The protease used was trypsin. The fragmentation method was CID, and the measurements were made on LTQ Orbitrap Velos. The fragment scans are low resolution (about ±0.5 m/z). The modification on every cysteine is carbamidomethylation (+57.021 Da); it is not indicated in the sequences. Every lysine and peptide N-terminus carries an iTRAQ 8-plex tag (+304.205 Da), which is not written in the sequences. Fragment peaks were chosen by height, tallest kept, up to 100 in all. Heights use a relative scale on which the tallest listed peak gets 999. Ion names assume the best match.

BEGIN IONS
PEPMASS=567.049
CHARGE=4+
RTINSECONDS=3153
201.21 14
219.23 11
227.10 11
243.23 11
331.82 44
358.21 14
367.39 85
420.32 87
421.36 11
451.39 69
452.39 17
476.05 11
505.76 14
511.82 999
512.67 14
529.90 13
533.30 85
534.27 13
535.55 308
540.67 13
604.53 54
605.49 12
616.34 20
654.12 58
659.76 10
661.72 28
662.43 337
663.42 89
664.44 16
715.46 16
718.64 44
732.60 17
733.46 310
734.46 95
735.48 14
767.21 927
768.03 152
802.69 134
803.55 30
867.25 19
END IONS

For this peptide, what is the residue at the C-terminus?
Arginine (R)

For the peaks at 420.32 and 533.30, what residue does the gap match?
The two peaks differ by 112.98; this matches leucine or isoleucine (L/I), residue mass 113.08.

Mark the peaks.
- y9^2+, 604.53
- y10^2+ +V, 654.12
- y11^2+ +E, 718.64
- y12^2+ +P, 767.21
- y12^3+, 511.82
- y13^2+ +A, 802.69
- y13^3+, 535.55
- b1 +D, 420.32
- b2 +L, 533.30
- b3 +E, 662.43
- b3^2+, 331.82
- b4 +A, 733.46
- b4^2+, 367.39
- b1 isotope, 421.36
- b2 isotope, 534.27
- b3 isotope, 663.42
- b4 isotope, 734.46

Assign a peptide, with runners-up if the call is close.
- DLEAPEVQESYRQQLR, confident

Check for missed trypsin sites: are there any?
The enzyme failed to cut after R12, giving a count of 1.

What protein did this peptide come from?
Large proline-rich protein BAG6 (Bag6, Q6MG49, Rattus norvegicus), residues 1102 to 1117 (shared; other genes: 1).